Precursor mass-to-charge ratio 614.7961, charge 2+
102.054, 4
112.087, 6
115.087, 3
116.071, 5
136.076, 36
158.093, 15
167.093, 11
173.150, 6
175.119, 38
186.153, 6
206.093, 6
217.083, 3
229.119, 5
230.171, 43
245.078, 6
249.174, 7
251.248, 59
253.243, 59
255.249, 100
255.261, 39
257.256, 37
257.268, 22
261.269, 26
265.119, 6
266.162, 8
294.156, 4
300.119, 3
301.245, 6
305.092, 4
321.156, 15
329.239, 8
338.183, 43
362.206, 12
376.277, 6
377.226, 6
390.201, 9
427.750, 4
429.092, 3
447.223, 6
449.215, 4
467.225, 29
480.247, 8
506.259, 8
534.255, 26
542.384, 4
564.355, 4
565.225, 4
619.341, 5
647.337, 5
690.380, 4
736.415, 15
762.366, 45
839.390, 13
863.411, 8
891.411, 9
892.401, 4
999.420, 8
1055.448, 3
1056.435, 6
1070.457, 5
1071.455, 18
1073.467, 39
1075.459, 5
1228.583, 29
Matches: {"(+229.16)-C(+57.02)GSIDEYR": "almost certain, 99%"}
Modifications: a TMT 6/10/11-plex tag on the N-terminus and carbamidomethylation on C1
Molecular formula: C48[13C]4H82N13[15N]O18S
Monoisotopic mass: 1227.5757 Da
Cleavages seen: 7 of 7
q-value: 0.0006
Source protein: Histamine N-methyltransferase (A0A3Q2DCM0)
Location: 192-199
Taxon: Cyprinodon variegatus
Stretches of unproven order: none
Marked peaks: b5 at 762.366 | y2 at 338.183 | tag ion at 230.171 | y1 at 175.119 | immonium Y at 136.076 | y3 at 467.225 | p at 1228.583 | b3 at 534.255 | y1-NH3 at 158.093 | y2-NH3 at 321.156 | y7 at 839.390 | a1 at 362.206 | b6 at 891.411 | b1 at 390.201 | a3 at 506.259 | a6 at 863.411 | b2 at 447.223 | immonium R-NH3 at 112.087 | a4 at 619.341 | b4 at 647.337 | y4-NH3 at 565.225 | immonium E at 102.054 | y3-H2O at 449.215

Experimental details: The sample was obtained from Cyprinodon variegatus. The sample: run type: fraction series; material: liver; sex: male; TMT mix: 5 ethinyl estradiol 100 ng/L pools and 5 solvent control (DMSO) pools; time: 7 days exposure. Protein digestion was performed with trypsin. MS used: LTQ Orbitrap Elite.